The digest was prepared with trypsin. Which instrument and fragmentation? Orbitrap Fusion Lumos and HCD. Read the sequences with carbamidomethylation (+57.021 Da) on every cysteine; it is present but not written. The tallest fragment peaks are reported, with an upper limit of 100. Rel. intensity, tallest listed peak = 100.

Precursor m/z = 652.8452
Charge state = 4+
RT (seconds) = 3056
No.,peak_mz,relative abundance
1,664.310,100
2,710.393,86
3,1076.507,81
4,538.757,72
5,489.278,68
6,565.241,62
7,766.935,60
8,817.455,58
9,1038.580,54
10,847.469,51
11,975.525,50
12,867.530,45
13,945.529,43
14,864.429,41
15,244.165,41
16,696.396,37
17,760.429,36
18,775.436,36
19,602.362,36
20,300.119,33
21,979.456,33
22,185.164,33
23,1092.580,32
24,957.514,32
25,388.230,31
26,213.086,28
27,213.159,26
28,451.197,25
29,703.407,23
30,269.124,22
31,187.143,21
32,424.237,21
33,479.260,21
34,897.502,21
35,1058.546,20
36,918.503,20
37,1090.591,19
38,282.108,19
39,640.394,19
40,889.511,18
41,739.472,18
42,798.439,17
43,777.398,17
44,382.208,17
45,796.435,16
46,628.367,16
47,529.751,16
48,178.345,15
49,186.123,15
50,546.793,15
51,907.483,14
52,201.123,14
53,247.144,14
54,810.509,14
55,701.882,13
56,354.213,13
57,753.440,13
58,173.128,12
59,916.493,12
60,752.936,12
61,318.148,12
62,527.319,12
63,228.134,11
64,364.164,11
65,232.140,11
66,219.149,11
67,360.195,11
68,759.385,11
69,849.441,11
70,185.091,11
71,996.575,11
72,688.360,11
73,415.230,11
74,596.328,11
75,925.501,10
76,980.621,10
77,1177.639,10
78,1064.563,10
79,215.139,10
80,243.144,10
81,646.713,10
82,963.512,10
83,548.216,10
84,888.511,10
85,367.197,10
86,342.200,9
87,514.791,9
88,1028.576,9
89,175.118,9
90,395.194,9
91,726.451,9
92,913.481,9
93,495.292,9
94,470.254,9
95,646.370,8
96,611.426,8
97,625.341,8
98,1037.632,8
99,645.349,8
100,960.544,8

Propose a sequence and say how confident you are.
1. KNPLFSTHIPNGLLPDSIVNSGCK, very high

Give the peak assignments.
364.164 y_3, 451.197 y_4, 565.241 y_5, 664.310 y_6, 777.398 y_7, 864.429 y_8, 979.456 y_9, 1076.507 y_10, 538.757 y_10(2+), 243.144 b_2, 925.501 b_8, 1038.580 b_9, 625.341 b_11(2+), 710.393 b_13(2+), 766.935 b_14(2+), 916.493 b_17(2+), 548.216 y_5-17, 759.385 y_7-18, 529.751 y_10-18(2+), 907.483 b_8-18, 701.882 b_13-17(2+), 897.502 a_8, 269.124 internal-PNG, 282.108 internal-PDS-18, 300.119 internal-PDS, 382.208 internal-IPNG, 495.292 internal-PNGLL
Probable second peptide in the scan: GKIDILVAGIGTGGTITGVGR (3+, m/z 652.38): 175.118 y_1, 186.123 b_2, 232.140 y_2, 388.230 y_4, 489.278 y_5, 527.319 b_5, 602.362 y_6, 739.472 b_7, 760.429 y_8, 810.509 b_8, 817.455 y_9, 867.530 b_9, 918.503 y_10, 975.525 y_11, 980.621 b_10, 1037.632 b_11